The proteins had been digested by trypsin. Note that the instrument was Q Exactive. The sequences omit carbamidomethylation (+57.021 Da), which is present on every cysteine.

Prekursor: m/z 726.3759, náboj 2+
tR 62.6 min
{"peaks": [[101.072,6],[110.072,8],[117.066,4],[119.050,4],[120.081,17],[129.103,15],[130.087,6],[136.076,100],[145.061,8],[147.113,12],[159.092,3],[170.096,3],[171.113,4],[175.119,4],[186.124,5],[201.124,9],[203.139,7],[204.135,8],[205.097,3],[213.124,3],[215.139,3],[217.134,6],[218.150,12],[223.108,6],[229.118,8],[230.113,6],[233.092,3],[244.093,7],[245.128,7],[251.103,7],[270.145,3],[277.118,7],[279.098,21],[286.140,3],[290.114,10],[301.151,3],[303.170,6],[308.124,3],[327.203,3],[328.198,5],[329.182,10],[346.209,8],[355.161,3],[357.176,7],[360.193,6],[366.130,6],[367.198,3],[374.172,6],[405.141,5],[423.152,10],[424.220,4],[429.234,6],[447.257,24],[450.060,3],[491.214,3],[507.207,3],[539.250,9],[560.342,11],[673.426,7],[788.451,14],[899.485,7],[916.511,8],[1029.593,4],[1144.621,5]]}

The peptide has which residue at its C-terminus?
That is lysine (K).

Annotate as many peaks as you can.
147.113 y1 +K; 218.150 y2 +A; 346.209 y3 +Q; 447.257 y4 +T; 560.342 y5 +L; 673.426 y6 +L; 788.451 y7 +D; 916.511 y8 +Q; 1029.593 y9 +L; 1144.621 y10 +D; 145.061 b2 +GS; 308.124 b3 +Y; 423.152 b4 +D; 129.103 y1-H2O; 130.087 y1-NH3; 201.124 y2-NH3; 328.198 y3-H2O; 329.182 y3-NH3; 899.485 y8-NH3; 290.114 b3-H2O; 405.141 b4-H2O; 117.066 a2; 215.139 int(LT); 223.108 int(SY-CO); 229.118 int(DL); 230.113 int(TQ); 233.092 int(SY-H2O); 244.093 int(QD); 251.103 int(SY); 279.098 int(YD); 301.151 int(TQA); 357.176 int(DLQ); 366.130 int(SYD); 101.072 immonium Q; 136.076 immonium Y

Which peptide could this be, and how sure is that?
GSYDLQDLLTQAK
Estimated probability: 99%
Alternatives: none

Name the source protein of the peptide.
Angiotensinogen (AGT, F6W4R2), residues 404 to 416.

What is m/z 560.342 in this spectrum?
The ion y5 gives the peak at m/z 560.342; it corresponds to the last 5 residues (LTQAK), charge 1+.

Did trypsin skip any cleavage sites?
There are none.